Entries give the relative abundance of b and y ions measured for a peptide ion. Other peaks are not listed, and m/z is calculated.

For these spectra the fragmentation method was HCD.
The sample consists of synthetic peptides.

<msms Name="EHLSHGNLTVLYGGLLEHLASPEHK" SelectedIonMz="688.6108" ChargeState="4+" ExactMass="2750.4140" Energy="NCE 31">
<m_z>147.11 221.11 267.11 284.17 302.65 331.16 380.19 388.18 413.21 444.72 459.74 495.24 510.27 517.60 524.26 531.28 544.78 580.81 588.32 597.30 601.32 604.28 637.35 661.31 665.86 668.34 682.85 694.37 695.37 711.36 739.87 762.41 775.35 775.90 780.41 781.42 796.41 829.11 832.44 881.98 888.43 917.48 918.48 932.50 989.48 1042.55 1047.52 1088.55 1160.61 1201.63 1330.71 1387.73 1550.80</m_z>
<i>11.8 6.6 30.3 39.3 2.5 3.9 13.1 44.4 7.2 35.6 12.8 50.7 36.2 1.6 4.8 4.7 32.9 9.4 2.7 25.9 13.9 4.5 6.0 4.5 18.3 34.5 3.7 81.3 26.7 2.8 2.9 2.7 14.9 100.0 2.1 25.4 1.5 2.4 57.8 17.7 9.4 1.2 26.4 10.0 11.2 5.8 18.3 12.8 10.2 4.4 1.7 7.5 3.5</i>
<label>"y1" "b6³⁺" "b2" "y2" "b5²⁺" "b6²⁺" "b3" "b7²⁺" "y3" "b8²⁺" "y8²⁺" "b9²⁺" "y4" "y14³⁺" "y9²⁺" "b15³⁺" "b10²⁺" "y10²⁺" "y16³⁺" "y5" "b11²⁺" "b5" "y11²⁺" "b6" "y12²⁺" "y6" "b12²⁺" "y13²⁺" "b19³⁺" "b13²⁺" "b14²⁺" "y21³⁺" "b7" "y14²⁺" "b22³⁺" "y7" "b15²⁺" "y23³⁺" "y15²⁺" "y16²⁺" "b8" "b17²⁺" "y8" "y17²⁺" "b9" "b19²⁺" "y9" "b10" "y10" "b11" "y12" "y13" "y14"</label>
</msms>

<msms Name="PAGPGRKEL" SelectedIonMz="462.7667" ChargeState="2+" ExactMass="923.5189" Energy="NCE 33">
<m_z>169.10 378.72 414.24 699.41 756.44 827.47</m_z>
<i>31.1 23.2 26.1 16.3 73.0 100.0</i>
<label>"b2" "y7²⁺" "y8²⁺" "y6" "y7" "y8"</label>
</msms>

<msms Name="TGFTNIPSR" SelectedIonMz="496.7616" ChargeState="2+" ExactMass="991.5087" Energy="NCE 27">
<m_z>159.08 175.12 262.15 293.67 306.14 344.19 359.20 407.19 417.73 446.24 472.29 521.24 586.33 634.32 687.38 731.37 818.40 834.45 891.47</m_z>
<i>16.7 4.6 3.3 0.4 17.4 2.7 100.0 7.0 10.6 0.4 24.9 4.3 53.6 8.4 87.3 0.4 0.3 20.1 11.3</i>
<label>"b2" "y1" "y2" "y5²⁺" "b3" "y6²⁺" "y3" "b4" "y7²⁺" "y8²⁺" "y4" "b5" "y5" "b6" "y6" "b7" "b8" "y7" "y8"</label>
</msms>

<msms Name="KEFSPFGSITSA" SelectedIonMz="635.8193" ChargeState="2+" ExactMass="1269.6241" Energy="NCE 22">
<m_z>177.09 258.14 278.13 391.22 405.21 440.71 478.25 492.25 497.26 535.27 547.78 589.30 591.30 682.34 736.37 779.39 793.39 866.43 880.42 993.50 1013.49 1094.55 1181.58</m_z>
<i>73.2 2.2 57.5 7.9 12.4 3.9 3.3 35.3 8.7 7.8 60.4 5.6 26.3 2.8 19.7 38.0 8.5 13.9 25.9 100.0 3.9 89.5 2.5</i>
<label>"y2" "b2" "y3" "y4" "b3" "b8²⁺" "y5" "b4" "b9²⁺" "y6" "b10²⁺" "b5" "b11²⁺" "y7" "b6" "y8" "b7" "y9" "b8" "b9" "y10" "b10" "b11"</label>
</msms>

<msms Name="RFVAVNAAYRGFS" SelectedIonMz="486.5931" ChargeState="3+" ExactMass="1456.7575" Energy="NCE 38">
<m_z>106.05 237.64 253.12 287.18 304.18 344.20 379.72 403.25 415.24 466.24 474.28 573.35 574.82 603.33 629.30 687.39 700.34 758.43 771.38 829.47 885.42</m_z>
<i>11.7 1.1 1.1 1.6 4.6 1.3 2.4 18.4 1.9 8.1 100.0 33.7 1.9 1.3 44.8 28.5 32.4 4.6 14.9 0.7 10.9</i>
<label>"y1" "b4²⁺" "y2" "b5²⁺" "b2" "b6²⁺" "b7²⁺" "b3" "b8²⁺" "y4" "b4" "b5" "b10²⁺" "b11²⁺" "y5" "b6" "y6" "b7" "y7" "b8" "y8"</label>
</msms>

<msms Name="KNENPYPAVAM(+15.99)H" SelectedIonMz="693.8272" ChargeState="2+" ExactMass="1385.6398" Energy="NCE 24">
<m_z>156.08 243.15 303.11 372.19 374.15 457.72 473.22 486.23 507.26 508.24 542.77 544.25 583.28 616.29 629.78 641.31 746.35 804.37 843.40 901.42 914.44 1013.51 1015.47 1084.54 1144.51 1231.58 1258.55</m_z>
<i>100.0 10.3 32.5 20.9 52.0 2.8 15.1 31.8 9.7 4.1 13.1 5.5 4.8 7.3 9.7 89.0 57.5 7.4 2.7 71.1 12.9 33.3 14.4 23.1 7.6 32.7 8.8</i>
<label>"y1" "b2" "y2" "b3" "y3" "b8²⁺" "y4" "b4" "b9²⁺" "y9²⁺" "b10²⁺" "y5" "b5" "b11²⁺" "y11²⁺" "y6" "b6" "y7" "b7" "y8" "b8" "b9" "y9" "b10" "y10" "b11" "y11"</label>
</msms>

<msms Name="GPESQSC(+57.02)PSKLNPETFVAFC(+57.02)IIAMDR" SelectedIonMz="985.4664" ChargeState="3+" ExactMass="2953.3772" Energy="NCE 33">
<m_z>155.08 175.12 284.12 371.16 492.22 499.21 605.31 718.39 835.41 878.42 1025.49 1096.53 1195.60 1342.66 1443.71 1669.81</m_z>
<i>28.8 100.0 22.6 12.7 30.6 11.5 31.9 23.7 12.4 32.7 63.1 96.3 37.6 20.5 16.4 20.6</i>
<label>"b2" "y1" "b3" "b4" "y4" "b5" "y5" "y6" "y14²⁺" "y7" "y8" "y9" "y10" "y11" "y12" "y14"</label>
</msms>

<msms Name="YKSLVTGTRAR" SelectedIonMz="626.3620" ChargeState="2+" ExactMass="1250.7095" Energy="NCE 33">
<m_z>175.12 292.17 379.20 380.72 437.27 480.78 544.83 661.37 760.44 960.56 1077.61</m_z>
<i>78.6 55.8 19.2 14.4 27.5 61.2 59.2 55.9 36.4 100.0 20.9</i>
<label>"y1" "b2" "b3" "y7²⁺" "y8²⁺" "y9²⁺" "y10²⁺" "y6" "y7" "y9" "b10"</label>
</msms>

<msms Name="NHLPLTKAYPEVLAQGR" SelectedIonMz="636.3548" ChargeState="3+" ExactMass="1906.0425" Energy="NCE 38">
<m_z>175.12 232.14 252.11 360.20 365.19 431.24 435.25 438.26 462.25 544.32 575.33 616.34 643.39 666.87 676.38 723.41 771.94 772.43 774.43 869.48 875.51 1032.55 1038.57 1103.58 1231.68 1332.73</m_z>
<i>18.9 3.1 100.0 5.2 51.1 18.2 7.6 3.3 2.1 20.7 2.4 2.5 26.1 0.9 4.2 1.2 1.1 21.1 1.2 90.6 1.0 22.1 0.9 22.0 4.7 4.6</i>
<label>"y1" "y2" "b2" "y3" "b3" "y4" "y8²⁺" "b8²⁺" "b4" "y5" "b5" "y11²⁺" "y6" "y12²⁺" "b6" "y13²⁺" "y14²⁺" "y7" "b14²⁺" "y8" "b8" "y9" "b9" "y10" "y11" "y12"</label>
</msms>

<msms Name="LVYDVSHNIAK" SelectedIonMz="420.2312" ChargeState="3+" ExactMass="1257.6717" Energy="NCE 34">
<m_z>147.11 213.16 218.15 291.67 331.23 335.19 376.22 384.72 442.24 445.28 491.25 523.77 573.30 582.34 669.37 768.44 883.46 928.45 1046.53</m_z>
<i>78.8 56.1 70.3 20.4 14.4 44.4 2.6 39.6 39.8 63.5 1.3 31.5 1.9 43.2 100.0 46.2 63.9 2.3 10.5</i>
<label>"y1" "b2" "y2" "y5²⁺" "y3" "y6²⁺" "b3" "y7²⁺" "y8²⁺" "y4" "b4" "y9²⁺" "y10²⁺" "y5" "y6" "y7" "y8" "b8" "y9"</label>
</msms>